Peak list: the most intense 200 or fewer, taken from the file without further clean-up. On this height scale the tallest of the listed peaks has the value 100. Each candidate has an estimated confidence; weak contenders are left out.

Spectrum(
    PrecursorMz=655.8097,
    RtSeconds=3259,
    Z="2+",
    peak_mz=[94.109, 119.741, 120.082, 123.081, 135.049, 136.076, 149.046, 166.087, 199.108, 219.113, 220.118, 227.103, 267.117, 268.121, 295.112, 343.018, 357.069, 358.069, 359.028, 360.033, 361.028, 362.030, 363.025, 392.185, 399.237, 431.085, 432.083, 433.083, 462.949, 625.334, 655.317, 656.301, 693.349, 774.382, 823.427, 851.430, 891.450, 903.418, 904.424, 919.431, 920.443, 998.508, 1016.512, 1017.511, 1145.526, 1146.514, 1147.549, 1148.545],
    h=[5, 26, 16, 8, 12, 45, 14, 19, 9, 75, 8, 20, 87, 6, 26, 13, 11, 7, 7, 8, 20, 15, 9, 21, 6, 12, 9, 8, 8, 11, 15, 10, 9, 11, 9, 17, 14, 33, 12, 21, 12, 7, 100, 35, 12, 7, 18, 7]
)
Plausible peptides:
1. YMIERPEPEF (confidence 99%)
Mods: none
Mass error: +2.7 ppm
Explained intensity: 58%
Protein: Programmed cell death protein 10 (PDCD10, Q9BUL8)
Stretches of unproven order: P6-E7, P8-E9
Explained peaks:
- 120.08: imm F
- 136.08: imm Y
- 166.09: y1
- 199.11: internal-PE-CO
- 227.10: internal-PE
- 267.12: a2
- 268.12: a2 M+1
- 295.11: b2
- 392.19: y3
- 399.24: internal-IER
- 693.35: b5
- 774.38: y6
- 903.42: y7
- 904.42: y7 M+1
- 919.43: b7
- 998.51: y8-H2O
- 1016.51: y8
- 1017.51: y8 M+1
- 1145.53: b9
- 1147.55: y9
- 1148.55: y9 M+1

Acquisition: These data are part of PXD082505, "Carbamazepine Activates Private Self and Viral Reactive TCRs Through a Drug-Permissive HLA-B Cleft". The sample analysed here came from Homo sapiens. Sample details: strain: 721.221 B-lymphoblastoid cell line (monoallelic HLA); material: cells; genotype: HLA-B*15:02; treatment: no drug; extract: HLA class I-bound peptides (W6/32 immunoprecipitation, acid elution). The spectra come from peptides that were not subjected to protease digestion. The spectra come from Orbitrap Fusion, and fragmentation was by HCD.